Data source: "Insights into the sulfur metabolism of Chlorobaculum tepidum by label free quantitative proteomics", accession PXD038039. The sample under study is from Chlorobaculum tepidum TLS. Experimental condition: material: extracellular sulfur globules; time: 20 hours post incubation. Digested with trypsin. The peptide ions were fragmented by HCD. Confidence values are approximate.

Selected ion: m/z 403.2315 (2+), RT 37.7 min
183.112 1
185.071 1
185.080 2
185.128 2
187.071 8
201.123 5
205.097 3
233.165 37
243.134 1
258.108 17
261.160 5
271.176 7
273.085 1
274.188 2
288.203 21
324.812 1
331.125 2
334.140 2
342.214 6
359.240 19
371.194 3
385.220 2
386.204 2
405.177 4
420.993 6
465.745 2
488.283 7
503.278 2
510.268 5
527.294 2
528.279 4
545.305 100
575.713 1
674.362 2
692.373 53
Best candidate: LFGEALR, 0.99
PTMs: none | Calculated mass: 804.4494 Da | Explained intensity: 89% | Source protein: Arginine biosynthesis bifunctional protein ArgJ (argJ, P59611) | Protein's organism: Chlorobaculum tepidum
Fragment assignments:
183.112 1 ?
185.071 1 ?
185.080 2 ?
185.128 2 internal-AL
187.071 8 internal-GE
201.123 5 ?
205.097 3 internal-FG
233.165 37 a2
243.134 1 ?
258.108 17 internal-GEA
261.160 5 b2
271.176 7 y2-NH3
273.085 1 ?
274.188 2 ?
288.203 21 y2
324.812 1 ?
331.125 2 ?
334.140 2 internal-FGE
342.214 6 y3-NH3
359.240 19 y3
371.194 3 internal-GEAL
385.220 2 ?
386.204 2 ?
405.177 4 internal-FGEA
420.993 6 ?
465.745 2 ?
488.283 7 y4
503.278 2 ?
510.268 5 ?
527.294 2 y5-H2O
528.279 4 y5-NH3
545.305 100 y5
575.713 1 ?
674.362 2 y6-H2O
692.373 53 y6